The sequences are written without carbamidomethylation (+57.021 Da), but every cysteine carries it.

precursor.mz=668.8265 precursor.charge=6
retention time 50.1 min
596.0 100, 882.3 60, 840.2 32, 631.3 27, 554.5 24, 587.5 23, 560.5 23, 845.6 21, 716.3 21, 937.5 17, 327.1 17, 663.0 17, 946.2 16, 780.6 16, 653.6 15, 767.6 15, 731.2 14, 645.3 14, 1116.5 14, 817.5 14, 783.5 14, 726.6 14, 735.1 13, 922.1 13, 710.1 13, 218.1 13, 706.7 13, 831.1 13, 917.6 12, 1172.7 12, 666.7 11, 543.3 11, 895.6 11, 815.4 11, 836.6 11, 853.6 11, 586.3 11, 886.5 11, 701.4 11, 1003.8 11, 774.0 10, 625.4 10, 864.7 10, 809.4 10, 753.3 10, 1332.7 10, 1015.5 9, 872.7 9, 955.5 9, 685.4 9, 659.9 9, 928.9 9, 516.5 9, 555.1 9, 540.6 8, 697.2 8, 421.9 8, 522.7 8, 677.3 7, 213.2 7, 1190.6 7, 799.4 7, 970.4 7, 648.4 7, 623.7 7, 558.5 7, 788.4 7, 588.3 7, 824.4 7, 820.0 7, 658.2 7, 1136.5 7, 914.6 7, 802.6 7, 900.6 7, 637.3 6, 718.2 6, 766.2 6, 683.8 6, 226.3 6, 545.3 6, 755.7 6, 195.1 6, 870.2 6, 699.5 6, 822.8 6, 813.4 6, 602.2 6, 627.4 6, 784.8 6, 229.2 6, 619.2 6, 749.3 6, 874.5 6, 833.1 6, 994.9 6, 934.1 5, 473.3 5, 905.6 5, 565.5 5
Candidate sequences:
* HGGYKPSDQHKTDLNPDNLQGGDDLDPNYVLSSRVR (fairly confident)
Molecular formula: C170H263N53O60
Calculated monoisotopic mass: 4006.9158 Da
Precursor error: -0.1 ppm
Share of listed intensity explained: 29%
Bonds covered: 10 of 35
Fragment ions:
mz,ion
596.0,y10++
882.3,y16++
840.2,b15++
554.5,b10++
946.2,b17++ or y17++
653.6,y11++
767.6,y13++
726.6,b13++
1172.7,y10-H2O
543.3,b5
586.3,y5-H2O
1190.6,y10
970.4,b9
824.4,b8-H2O
195.1,b2

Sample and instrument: The specimen is from Pogona vitticeps. Protein cleavage by trypsin. Note that the instrument was Orbitrap Fusion Lumos. Fragment tolerance: 0.5 m/z.